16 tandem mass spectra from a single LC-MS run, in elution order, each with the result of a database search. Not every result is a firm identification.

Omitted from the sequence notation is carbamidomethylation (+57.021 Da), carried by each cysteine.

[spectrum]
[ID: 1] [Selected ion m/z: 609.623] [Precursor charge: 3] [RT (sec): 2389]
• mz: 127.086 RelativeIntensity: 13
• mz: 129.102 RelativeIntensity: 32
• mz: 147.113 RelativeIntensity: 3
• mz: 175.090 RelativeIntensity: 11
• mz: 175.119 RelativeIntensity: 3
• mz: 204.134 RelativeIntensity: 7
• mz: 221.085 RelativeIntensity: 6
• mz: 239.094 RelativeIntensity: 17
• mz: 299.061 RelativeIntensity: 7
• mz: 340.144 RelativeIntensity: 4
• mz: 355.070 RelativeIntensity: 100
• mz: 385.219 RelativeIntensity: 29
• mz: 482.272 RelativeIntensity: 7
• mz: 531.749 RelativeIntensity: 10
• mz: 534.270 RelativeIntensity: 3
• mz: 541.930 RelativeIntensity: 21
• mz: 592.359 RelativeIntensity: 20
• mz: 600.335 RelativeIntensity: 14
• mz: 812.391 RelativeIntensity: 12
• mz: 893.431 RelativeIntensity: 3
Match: AMHAEHQKEMVAMQGK picked at isotope +1 0.90
Share of listed intensity explained: 33%
Bonds covered: 7 of 15
Measured neutral mass: 1825.847 Da (M+1 peak)
What each peak is: 129.102 [y1-H2O]; 147.113 [y1]; 175.090 [a2]; 204.134 [y2]; 340.144 [b3]; 531.749 [b9^2]; 534.270 [y5]; 541.930 [y14^3]; 812.391 [y14^2]; 893.431 [y8]

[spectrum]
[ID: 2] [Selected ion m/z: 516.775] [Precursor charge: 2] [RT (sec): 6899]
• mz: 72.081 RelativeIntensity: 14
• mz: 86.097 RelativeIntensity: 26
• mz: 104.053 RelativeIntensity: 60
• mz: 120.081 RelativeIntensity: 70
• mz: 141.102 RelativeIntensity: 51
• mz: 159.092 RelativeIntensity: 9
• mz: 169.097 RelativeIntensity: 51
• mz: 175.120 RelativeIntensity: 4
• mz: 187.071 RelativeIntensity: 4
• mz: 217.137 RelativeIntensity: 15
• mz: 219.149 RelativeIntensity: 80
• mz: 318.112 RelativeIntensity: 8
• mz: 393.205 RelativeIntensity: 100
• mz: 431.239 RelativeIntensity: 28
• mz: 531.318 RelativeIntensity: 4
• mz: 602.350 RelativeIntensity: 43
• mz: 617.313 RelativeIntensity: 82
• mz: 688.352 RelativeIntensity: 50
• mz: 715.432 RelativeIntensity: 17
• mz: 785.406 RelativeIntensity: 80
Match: FVPAWGQAR picked at isotope +1 0.99
Share of listed intensity explained: 78%
Bonds covered: 5 of 8
Measured neutral mass: 1031.535 Da (M+1 peak)
What each peak is: 72.081 [imm V]; 120.081 [imm F]; 141.102 [PA-CO internal]; 159.092 [imm W]; 169.097 [PA internal]; 175.120 [y1]; 219.149 [a2]; 393.205 [y7^2]; 431.239 [y4]; 617.313 [y5]; 688.352 [y6]; 785.406 [y7]

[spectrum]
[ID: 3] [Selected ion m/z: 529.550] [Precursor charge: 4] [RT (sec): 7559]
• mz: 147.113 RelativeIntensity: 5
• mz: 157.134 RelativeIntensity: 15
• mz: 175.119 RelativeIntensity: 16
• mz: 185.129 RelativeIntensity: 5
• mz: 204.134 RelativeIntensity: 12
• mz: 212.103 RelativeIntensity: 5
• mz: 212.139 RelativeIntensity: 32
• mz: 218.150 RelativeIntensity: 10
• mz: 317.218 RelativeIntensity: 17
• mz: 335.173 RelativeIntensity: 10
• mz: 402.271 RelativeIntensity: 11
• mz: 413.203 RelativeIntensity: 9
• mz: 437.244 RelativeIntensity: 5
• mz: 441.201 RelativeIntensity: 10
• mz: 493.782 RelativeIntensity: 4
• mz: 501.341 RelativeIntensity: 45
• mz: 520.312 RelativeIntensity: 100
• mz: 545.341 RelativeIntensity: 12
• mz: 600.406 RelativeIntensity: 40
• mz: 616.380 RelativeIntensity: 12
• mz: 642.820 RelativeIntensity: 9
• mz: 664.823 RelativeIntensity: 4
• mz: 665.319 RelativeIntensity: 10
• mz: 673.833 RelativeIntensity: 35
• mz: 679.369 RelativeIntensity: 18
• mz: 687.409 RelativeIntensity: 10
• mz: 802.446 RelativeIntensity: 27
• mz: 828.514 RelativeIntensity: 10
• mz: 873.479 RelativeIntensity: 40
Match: EKGRPVYQVAIADAAEIKR picked at isotope +1 0.90
Share of listed intensity explained: 24%
Bonds covered: 7 of 18
Measured neutral mass: 2114.171 Da (M+1 peak)
What each peak is: 175.119 [y1]; 437.244 [y8^2]; 493.782 [y9^2]; 545.341 [y4]; 616.380 [y5]; 687.409 [y6]; 802.446 [y7]; 873.479 [y8]

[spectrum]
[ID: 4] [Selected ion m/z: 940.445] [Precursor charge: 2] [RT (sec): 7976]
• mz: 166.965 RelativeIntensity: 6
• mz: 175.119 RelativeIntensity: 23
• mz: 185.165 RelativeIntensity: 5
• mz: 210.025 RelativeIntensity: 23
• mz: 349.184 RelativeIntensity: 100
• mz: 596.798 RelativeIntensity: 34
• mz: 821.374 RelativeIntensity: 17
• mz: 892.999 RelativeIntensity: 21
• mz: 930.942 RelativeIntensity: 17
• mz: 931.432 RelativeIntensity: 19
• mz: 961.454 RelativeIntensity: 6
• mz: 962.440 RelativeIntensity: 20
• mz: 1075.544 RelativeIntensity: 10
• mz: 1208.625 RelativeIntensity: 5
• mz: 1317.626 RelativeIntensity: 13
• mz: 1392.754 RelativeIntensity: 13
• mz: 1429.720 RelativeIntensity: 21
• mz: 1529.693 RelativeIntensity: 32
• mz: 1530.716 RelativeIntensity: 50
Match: YREFYGQLPYPDSSR picked at isotope +2 0.85; else another sequence or form 0.15
Share of listed intensity explained: 43%
Bonds covered: 4 of 14
Measured neutral mass: 1878.875 Da (M+2 peak)
What each peak is: 175.119 [y1]; 349.184 [y3]; 821.374 [y7]; 1317.626 [b10]; 1529.693 [b12]

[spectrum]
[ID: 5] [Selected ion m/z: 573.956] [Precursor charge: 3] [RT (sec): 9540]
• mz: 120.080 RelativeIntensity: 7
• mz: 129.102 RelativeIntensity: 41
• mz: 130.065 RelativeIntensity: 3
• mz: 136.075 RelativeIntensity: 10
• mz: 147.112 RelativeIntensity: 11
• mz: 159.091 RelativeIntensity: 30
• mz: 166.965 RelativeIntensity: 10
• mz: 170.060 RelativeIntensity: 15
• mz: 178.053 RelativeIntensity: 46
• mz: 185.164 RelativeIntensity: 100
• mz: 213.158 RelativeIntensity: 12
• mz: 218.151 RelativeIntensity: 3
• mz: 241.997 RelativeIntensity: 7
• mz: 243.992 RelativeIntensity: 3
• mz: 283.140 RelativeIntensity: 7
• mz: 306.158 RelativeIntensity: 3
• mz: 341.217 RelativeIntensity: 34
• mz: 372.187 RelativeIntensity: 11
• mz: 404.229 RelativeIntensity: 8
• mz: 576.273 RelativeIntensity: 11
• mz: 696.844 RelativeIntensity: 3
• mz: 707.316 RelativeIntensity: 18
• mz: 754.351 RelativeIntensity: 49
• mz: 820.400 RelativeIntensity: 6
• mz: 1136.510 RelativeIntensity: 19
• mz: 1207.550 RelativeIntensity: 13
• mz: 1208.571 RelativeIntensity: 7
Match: VIN(deam)GKAGMQIMGDWAK 0.90
Share of listed intensity explained: 69%
Bonds covered: 10 of 15
Measured neutral mass: 1718.846 Da
What each peak is: 129.102 [y1-H2O]; 147.112 [y1]; 159.091 [imm W]; 185.164 [a2]; 213.158 [b2]; 218.151 [y2]; 372.187 [N(deam)GKA internal]; 404.229 [y3]; 576.273 [y5]; 696.844 [y13^2]; 707.316 [y6]; 754.351 [y14^2]; 820.400 [y7]; 1136.510 [y10]; 1207.550 [y11]

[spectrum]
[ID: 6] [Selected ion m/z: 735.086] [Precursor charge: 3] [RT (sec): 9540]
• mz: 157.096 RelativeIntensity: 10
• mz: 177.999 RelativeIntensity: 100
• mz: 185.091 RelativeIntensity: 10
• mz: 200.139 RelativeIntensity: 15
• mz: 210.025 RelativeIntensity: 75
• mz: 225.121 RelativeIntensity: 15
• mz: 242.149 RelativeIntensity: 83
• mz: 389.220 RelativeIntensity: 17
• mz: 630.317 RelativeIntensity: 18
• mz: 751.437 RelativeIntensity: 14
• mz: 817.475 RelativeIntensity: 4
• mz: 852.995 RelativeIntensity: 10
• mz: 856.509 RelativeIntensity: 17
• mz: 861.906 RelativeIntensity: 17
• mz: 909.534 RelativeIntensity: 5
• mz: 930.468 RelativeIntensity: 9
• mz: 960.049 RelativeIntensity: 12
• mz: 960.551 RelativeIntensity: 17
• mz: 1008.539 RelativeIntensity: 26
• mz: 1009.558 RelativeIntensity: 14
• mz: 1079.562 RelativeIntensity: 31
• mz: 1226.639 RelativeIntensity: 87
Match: SPVTLALGHDIGGKPVITDLAK picked at isotope +1 0.90
Share of listed intensity explained: 17%
Bonds covered: 6 of 21
Measured neutral mass: 2202.236 Da (M+1 peak)
What each peak is: 157.096 [a2]; 185.091 [b2]; 200.139 [y2-H2O]; 817.475 [y16^2]; 852.995 [y17^2]; 856.509 [y8]; 909.534 [y18^2]; 960.049 [y19^2]; 960.551 [y19^2 M+1]

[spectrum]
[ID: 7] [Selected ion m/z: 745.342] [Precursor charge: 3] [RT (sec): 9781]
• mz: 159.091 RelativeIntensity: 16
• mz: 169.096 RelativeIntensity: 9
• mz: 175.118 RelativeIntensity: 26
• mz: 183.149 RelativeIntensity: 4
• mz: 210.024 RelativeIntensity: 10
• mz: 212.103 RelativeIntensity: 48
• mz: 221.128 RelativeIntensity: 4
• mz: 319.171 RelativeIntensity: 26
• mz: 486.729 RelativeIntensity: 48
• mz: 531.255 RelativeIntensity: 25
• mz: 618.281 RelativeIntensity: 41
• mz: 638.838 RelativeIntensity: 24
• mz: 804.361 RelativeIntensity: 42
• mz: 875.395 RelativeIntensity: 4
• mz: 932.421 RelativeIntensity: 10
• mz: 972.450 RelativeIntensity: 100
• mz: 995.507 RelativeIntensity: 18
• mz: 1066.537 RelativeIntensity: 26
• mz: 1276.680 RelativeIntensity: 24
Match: EQVTNFEGLN(deam)GAPAWSPDGSR picked at isotope +1 0.70; else EQVTN(deam)FEGLNGAPAWSPDGSR picked at isotope +1 0.15; else another sequence or form 0.15
Measured neutral mass: 2233.004 Da (M+1 peak)
What each peak is, taking the likeliest candidate: 159.091 [imm W]; 169.096 [AP internal]; 175.118 [y1]; 319.171 [y3]; 486.729 [y9^2]; 531.255 [y5]; 618.281 [y6]; 804.361 [y7]; 875.395 [y8]; 972.450 [y9]

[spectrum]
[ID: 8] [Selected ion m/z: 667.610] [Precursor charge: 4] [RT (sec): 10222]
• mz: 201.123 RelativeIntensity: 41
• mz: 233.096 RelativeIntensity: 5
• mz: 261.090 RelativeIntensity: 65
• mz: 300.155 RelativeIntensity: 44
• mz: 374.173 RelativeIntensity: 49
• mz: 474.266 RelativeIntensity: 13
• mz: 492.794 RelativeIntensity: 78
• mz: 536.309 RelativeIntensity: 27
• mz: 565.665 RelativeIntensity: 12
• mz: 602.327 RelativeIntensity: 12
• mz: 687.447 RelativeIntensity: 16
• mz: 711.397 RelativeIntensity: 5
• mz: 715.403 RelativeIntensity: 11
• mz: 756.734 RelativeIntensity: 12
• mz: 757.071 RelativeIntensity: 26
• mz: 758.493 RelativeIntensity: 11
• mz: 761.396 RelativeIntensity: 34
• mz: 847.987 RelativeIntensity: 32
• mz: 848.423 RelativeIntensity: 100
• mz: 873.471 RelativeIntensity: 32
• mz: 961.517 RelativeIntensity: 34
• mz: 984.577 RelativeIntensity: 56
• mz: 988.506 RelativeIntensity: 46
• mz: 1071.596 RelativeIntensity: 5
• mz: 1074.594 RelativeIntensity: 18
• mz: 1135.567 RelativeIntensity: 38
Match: GLEVGACGLDPKVDLASPEAASILKR picked at isotope +1 0.90
Share of listed intensity explained: 39%
Bonds covered: 7 of 25
Measured neutral mass: 2666.411 Da (M+1 peak)
What each peak is: 300.155 [b3]; 492.794 [y9^2]; 536.309 [y10^2]; 565.665 [y16^3]; 687.447 [y6]; 756.734 [y22^3]; 757.071 [y22^3 M+1]; 758.493 [y7]; 847.987 [y16^2]; 984.577 [y9]; 1071.596 [y10]

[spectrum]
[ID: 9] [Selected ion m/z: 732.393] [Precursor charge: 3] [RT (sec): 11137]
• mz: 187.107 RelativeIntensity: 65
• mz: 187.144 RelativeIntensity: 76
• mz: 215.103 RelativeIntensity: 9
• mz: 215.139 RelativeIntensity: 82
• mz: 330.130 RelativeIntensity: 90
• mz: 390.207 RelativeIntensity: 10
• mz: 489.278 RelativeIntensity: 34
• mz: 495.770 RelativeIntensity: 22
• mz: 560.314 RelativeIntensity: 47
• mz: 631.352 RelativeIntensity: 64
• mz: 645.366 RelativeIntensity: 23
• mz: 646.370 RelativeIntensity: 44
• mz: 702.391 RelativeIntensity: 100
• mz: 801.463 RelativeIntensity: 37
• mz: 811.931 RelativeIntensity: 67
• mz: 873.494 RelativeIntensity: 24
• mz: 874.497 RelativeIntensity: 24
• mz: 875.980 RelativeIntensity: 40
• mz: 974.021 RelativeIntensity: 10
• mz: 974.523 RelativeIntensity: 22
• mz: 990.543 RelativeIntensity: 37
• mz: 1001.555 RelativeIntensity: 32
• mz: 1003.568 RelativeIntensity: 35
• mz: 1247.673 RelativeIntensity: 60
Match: DVDIKYVLQEGPAKDLSFR picked at isotope +2 0.90
Share of listed intensity explained: 31%
Bonds covered: 5 of 18
Measured neutral mass: 2194.157 Da (M+2 peak)
What each peak is: 187.107 [a2]; 215.103 [b2]; 330.130 [b3]; 495.770 [y9^2]; 811.931 [y14^2]; 875.980 [y15^2]; 990.543 [y9]

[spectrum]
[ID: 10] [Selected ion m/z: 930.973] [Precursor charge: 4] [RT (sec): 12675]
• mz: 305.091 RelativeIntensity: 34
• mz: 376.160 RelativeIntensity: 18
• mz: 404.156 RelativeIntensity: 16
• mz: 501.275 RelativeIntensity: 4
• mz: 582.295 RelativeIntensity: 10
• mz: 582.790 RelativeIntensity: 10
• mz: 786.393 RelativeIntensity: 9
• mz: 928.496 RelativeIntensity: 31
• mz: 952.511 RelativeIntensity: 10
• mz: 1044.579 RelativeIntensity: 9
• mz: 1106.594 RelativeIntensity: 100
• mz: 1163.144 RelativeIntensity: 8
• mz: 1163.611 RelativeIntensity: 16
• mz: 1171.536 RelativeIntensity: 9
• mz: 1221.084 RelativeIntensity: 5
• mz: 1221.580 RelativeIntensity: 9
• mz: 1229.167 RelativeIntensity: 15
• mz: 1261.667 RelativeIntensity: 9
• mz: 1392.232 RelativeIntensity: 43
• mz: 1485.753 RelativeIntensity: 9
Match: SCGVSFLDAPTEMLPAALHYLGKPTDSTKKEDLK picked at isotope +1 0.60; else another sequence or form 0.40
Measured neutral mass: 3719.863 Da (M+1 peak)
What each peak is: 305.091 [b3]; 404.156 [b4]; 928.496 [y25^3]; 1106.594 [y20^2]; 1163.144 [y21^2]; 1221.084 [b23-H2O^2]; 1221.580 [b23-NH3^2]; 1261.667 [y11]; 1392.232 [y25^2]

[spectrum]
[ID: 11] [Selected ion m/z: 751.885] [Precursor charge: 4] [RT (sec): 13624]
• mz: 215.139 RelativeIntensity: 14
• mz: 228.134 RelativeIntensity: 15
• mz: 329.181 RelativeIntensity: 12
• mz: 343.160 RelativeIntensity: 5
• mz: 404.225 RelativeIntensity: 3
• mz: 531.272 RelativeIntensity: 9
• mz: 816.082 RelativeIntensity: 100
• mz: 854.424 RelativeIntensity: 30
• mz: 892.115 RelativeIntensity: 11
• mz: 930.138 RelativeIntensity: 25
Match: TLNLDPASVLFVGDDLRDIESGRDAGTR picked at isotope +2 0.60; else another sequence or form 0.40
Measured neutral mass: 3003.511 Da (M+2 peak)
What each peak is: 215.139 [b2]; 228.134 [LN internal]; 329.181 [b3]; 343.160 [NLD internal]; 404.225 [y4]; 531.272 [y10^2]; 816.082 [y23^3]; 854.424 [y24^3]; 892.115 [y25^3]; 930.138 [y26^3]

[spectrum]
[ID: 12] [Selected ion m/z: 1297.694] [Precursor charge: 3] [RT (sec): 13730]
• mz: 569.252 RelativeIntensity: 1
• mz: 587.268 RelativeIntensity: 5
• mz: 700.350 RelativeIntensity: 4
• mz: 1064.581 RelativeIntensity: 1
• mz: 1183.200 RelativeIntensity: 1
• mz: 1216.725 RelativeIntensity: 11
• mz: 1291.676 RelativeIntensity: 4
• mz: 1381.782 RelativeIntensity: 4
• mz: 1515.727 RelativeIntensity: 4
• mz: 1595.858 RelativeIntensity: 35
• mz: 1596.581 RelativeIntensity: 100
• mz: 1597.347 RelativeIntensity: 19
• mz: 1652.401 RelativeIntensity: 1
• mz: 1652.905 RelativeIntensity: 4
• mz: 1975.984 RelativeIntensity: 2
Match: EIGESALPEAMPWDTIRPVVKPAADPFRPFLAQLK picked at isotope +1 0.60; else another sequence or form 0.40
Measured neutral mass: 3890.060 Da (M+1 peak)
What each peak is: 569.252 [b6-H2O]; 587.268 [b6]; 700.350 [b7]; 1216.725 [y10]; 1291.676 [prec-NH3^3]; 1381.782 [y24^2]; 1595.858 [y28^2]; 1652.401 [y29^2]; 1652.905 [y29^2 M+1]; 1975.984 [b18-H2O]

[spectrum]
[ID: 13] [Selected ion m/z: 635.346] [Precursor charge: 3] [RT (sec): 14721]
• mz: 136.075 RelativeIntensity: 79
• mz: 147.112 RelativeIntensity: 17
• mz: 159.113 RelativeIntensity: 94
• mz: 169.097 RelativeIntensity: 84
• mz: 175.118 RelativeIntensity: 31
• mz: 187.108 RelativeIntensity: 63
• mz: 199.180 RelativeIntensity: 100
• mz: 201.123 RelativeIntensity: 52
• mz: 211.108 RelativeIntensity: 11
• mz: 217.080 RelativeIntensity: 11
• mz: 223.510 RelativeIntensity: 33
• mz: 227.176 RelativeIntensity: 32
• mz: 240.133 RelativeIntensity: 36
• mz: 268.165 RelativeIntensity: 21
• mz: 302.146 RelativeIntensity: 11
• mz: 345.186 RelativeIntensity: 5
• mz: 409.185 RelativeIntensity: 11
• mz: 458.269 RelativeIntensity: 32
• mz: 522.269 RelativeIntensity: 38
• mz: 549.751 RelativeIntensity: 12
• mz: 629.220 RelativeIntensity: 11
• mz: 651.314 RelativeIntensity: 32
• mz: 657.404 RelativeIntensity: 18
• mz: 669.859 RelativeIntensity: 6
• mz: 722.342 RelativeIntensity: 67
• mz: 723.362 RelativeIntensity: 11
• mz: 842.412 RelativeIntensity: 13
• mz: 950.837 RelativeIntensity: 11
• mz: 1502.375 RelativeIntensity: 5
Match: LLPAVTELSSGLAELSM(ox)R picked at isotope +1 0.90
Share of listed intensity explained: 39%
Bonds covered: 6 of 17
Measured neutral mass: 1903.016 Da (M+1 peak)
What each peak is: 175.118 [y1]; 199.180 [a2]; 227.176 [b2]; 268.165 [PAV internal]; 345.186 [y3-CH4SO]; 409.185 [y3]; 458.269 [y4-CH4SO]; 522.269 [y4]; 651.314 [y5]; 722.342 [y6]

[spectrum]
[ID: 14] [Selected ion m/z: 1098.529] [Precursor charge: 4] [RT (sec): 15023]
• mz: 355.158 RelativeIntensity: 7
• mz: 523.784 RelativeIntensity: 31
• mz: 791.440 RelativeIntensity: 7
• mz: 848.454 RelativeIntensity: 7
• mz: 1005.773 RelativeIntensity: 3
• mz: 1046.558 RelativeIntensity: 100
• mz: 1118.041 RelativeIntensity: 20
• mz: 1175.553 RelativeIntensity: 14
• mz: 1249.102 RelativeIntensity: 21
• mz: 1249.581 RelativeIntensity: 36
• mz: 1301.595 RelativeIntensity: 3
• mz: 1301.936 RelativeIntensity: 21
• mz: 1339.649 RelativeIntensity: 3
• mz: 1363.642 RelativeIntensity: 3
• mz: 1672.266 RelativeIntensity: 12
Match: ETAALGAWLIHYSTDYVFDGSGSQRWEETAPTGPLSVYGR picked at isotope +3 0.60; else another sequence or form 0.40
Measured neutral mass: 4390.087 Da (M+3 peak)
What each peak is: 355.158 [b4-H2O]; 523.784 [y10^2]; 791.440 [y7]; 848.454 [y8]; 1046.558 [y10]; 1118.041 [y21^2]; 1175.553 [y22^2]; 1363.642 [b25^2]

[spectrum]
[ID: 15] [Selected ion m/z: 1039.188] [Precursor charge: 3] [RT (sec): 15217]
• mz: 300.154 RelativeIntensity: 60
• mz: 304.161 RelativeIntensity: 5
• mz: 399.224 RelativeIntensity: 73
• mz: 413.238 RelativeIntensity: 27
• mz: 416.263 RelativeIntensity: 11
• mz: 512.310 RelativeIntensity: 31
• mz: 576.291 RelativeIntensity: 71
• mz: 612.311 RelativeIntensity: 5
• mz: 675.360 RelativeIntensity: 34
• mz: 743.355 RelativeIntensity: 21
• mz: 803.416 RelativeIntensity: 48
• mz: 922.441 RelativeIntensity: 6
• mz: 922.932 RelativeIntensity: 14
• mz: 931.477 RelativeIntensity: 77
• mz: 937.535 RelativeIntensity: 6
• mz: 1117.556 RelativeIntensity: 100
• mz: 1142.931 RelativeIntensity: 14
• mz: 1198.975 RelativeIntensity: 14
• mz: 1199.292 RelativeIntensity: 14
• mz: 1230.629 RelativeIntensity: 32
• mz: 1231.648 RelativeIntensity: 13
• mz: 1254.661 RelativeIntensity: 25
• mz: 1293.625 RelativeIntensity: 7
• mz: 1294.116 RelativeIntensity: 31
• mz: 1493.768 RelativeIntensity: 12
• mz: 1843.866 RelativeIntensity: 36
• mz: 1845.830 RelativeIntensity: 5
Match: AEVVLPTGGIWM(ox)PDSGDAALWQQVCQLR picked at isotope +2 0.90
Share of listed intensity explained: 75%
Bonds covered: 12 of 27
Measured neutral mass: 3114.542 Da (M+2 peak)
What each peak is: 300.154 [b3]; 399.224 [b4]; 416.263 [y3]; 512.310 [b5]; 576.291 [y4]; 612.311 [PTGGIW internal]; 675.360 [y5]; 803.416 [y6]; 922.441 [y16^2]; 931.477 [y7]; 937.535 [b10]; 1117.556 [y8]; 1230.629 [y9]; 1843.866 [y16]

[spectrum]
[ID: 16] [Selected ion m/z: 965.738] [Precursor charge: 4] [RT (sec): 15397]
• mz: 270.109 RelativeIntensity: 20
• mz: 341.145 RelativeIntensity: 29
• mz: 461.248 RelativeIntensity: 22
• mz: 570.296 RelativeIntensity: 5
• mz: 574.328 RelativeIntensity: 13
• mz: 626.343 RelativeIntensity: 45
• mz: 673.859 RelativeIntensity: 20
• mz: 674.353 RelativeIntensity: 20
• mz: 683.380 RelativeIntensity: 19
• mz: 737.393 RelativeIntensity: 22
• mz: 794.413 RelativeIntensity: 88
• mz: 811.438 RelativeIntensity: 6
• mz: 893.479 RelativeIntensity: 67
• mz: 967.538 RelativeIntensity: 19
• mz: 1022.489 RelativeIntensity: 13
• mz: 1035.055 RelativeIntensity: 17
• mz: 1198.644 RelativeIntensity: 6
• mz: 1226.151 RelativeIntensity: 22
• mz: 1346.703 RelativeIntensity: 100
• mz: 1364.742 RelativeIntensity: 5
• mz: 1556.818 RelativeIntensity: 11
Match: RGDIQIQGVGNLLTQMAGCCQPLPGDAIVGYITQGR picked at isotope +3 0.85; else another sequence or form 0.15
Share of listed intensity explained: 88%
Bonds covered: 13 of 35
Measured neutral mass: 3858.923 Da (M+3 peak)
What each peak is: 270.109 [PGD internal]; 341.145 [PGDA internal]; 461.248 [y4]; 570.296 [b5]; 574.328 [y5]; 626.343 [b12^2]; 673.859 [y13^2]; 683.380 [b6]; 737.393 [y6]; 794.413 [y7]; 811.438 [b7]; 893.479 [y8]; 967.538 [b9]; 1022.489 [y19-H2O^2]; 1346.703 [y13]; 1364.742 [b13]; 1556.818 [y15]

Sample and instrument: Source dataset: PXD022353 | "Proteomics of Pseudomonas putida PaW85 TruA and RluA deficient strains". This one is from Pseudomonas putida KT2440. Proteins were subjected to digestion with trypsin. Run on LTQ Orbitrap XL.